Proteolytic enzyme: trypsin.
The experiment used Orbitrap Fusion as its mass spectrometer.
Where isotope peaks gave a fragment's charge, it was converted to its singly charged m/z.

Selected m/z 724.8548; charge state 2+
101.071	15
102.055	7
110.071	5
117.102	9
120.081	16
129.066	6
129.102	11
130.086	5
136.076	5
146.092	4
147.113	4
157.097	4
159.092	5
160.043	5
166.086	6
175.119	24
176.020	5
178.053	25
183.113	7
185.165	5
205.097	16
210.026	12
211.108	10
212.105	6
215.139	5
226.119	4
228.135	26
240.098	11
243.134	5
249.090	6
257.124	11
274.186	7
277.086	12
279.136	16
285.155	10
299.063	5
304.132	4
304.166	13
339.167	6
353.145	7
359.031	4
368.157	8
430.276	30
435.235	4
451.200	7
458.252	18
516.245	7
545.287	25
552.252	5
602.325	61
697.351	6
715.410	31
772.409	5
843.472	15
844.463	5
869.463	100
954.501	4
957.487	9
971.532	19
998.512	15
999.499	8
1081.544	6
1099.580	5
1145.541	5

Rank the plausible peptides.
* FGVM[+15.9949]EPNISPWR (prob. 0.99)

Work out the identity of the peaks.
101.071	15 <unknown>
102.055	7 <imm. E>
110.071	5 <unknown>
117.102	9 <unknown>
120.081	16 <imm. F>
129.066	6 <unknown>
129.102	11 <unknown>
130.086	5 <unknown>
136.076	5 <unknown>
146.092	4 <unknown>
147.113	4 <unknown>
157.097	4 <unknown>
159.092	5 <imm. W>
160.043	5 <unknown>
166.086	6 <unknown>
175.119	24 <y1>
176.020	5 <unknown>
178.053	25 <unknown>
183.113	7 <unknown>
185.165	5 <unknown>
205.097	16 <b2>
210.026	12 <unknown>
211.108	10 <unknown>
212.105	6 <unknown>
215.139	5 <unknown>
226.119	4 <unknown>
228.135	26 <unknown>
240.098	11 <unknown>
243.134	5 <unknown>
249.090	6 <unknown>
257.124	11 <unknown>
274.186	7 <unknown>
277.086	12 <unknown>
279.136	16 <unknown>
285.155	10 <unknown>
299.063	5 <unknown>
304.132	4 <int GVM[+15.9949]>
304.166	13 <b3>
339.167	6 <unknown>
353.145	7 <unknown>
359.031	4 <unknown>
368.157	8 <unknown>
430.276	30 <unknown>
435.235	4 <y7 2+>
451.200	7 <b4>
458.252	18 <y3>
516.245	7 <b5-CH4SO>
545.287	25 <y4>
552.252	5 <unknown>
602.325	61 <unknown>
697.351	6 <unknown>
715.410	31 <unknown>
772.409	5 <y6>
843.472	15 <unknown>
844.463	5 <unknown>
869.463	100 <y7>
954.501	4 <unknown>
957.487	9 <unknown>
971.532	19 <unknown>
998.512	15 <y8>
999.499	8 <unknown>
1081.544	6 <y9-CH4SO>
1099.580	5 <unknown>
1145.541	5 <y9>